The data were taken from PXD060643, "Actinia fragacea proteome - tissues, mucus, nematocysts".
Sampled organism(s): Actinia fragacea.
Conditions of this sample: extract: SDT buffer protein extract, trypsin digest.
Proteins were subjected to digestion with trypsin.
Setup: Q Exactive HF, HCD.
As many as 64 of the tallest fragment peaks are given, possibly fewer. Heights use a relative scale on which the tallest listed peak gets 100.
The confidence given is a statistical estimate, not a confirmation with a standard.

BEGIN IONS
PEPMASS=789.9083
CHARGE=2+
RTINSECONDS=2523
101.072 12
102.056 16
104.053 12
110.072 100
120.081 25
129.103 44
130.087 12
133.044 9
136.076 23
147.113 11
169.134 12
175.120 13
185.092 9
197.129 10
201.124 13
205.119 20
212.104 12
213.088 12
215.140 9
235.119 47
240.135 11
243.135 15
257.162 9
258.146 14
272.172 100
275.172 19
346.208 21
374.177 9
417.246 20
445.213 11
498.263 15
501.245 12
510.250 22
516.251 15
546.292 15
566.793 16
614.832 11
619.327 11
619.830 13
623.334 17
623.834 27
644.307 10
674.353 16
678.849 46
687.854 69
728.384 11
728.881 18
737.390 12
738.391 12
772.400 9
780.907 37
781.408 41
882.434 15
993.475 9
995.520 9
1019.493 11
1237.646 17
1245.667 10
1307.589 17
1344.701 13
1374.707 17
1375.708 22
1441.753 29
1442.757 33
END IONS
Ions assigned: immonium E (102.056); immonium H (110.072); PS internal (185.092); y2 (205.119); LE-CO internal (215.140); b2 (235.119); LE internal (243.135); b9-H2O^2 (501.245); b9^2 (510.250); b10^2 (566.793); b5 (619.327); b11^2 (623.334); b11^2 13C (623.834); b12-H2O^2 (678.849); b12^2 (687.854); b13-H2O^2 (728.384); b13-NH3^2 (728.881); b13^2 (737.390); p-H2O^2 (780.907); p-H2O^2 13C (781.408); b9 (1019.493); b11 (1245.667); y12 (1344.701); b12 (1374.707); b12 13C (1375.708); y13 (1441.753); y13 13C (1442.757)
Best match: HPLDRPSTDLLEVS, confident, 99%
Calculated mass: 1577.8049 Da; Explained intensity: 53%; Cleavages seen: 8 of 13; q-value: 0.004; Observed mass: 1577.802 Da; Cleavage: one end was not made by the enzyme